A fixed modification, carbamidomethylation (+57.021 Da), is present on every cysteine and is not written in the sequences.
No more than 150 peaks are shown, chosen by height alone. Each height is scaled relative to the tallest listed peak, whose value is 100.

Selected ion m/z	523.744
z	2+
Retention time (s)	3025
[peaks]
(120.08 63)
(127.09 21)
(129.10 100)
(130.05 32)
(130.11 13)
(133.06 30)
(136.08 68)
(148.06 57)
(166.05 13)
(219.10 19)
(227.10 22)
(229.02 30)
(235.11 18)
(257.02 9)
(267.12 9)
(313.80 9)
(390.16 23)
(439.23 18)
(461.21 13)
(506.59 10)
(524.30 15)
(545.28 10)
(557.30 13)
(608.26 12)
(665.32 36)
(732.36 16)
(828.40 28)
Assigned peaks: 148.06 y(1) +E, 219.10 y(2) +A, 608.26 y(5) +PEY, 439.23 b(3) +KYF, 665.32 b(5) +PE, 828.40 b(6) +Y, 130.05 y(1)-H2O, 227.10 int PE, 235.11 int YA, 390.16 int PEY, 120.08 Imm-F, 136.08 Imm-Y
Matches:
- KYFPEYAE - high, 99%
Chemical formula: C51H67N9O15; Backbone bonds with an ion: 4 of 7; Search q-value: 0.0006; Protein match: Omega-amidase NIT2 (NIT2, Q9NQR4)

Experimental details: Sample organism: Homo sapiens. Proteins were digested with Lys-N. Data were collected with HCD fragmentation on Orbitrap Eclipse.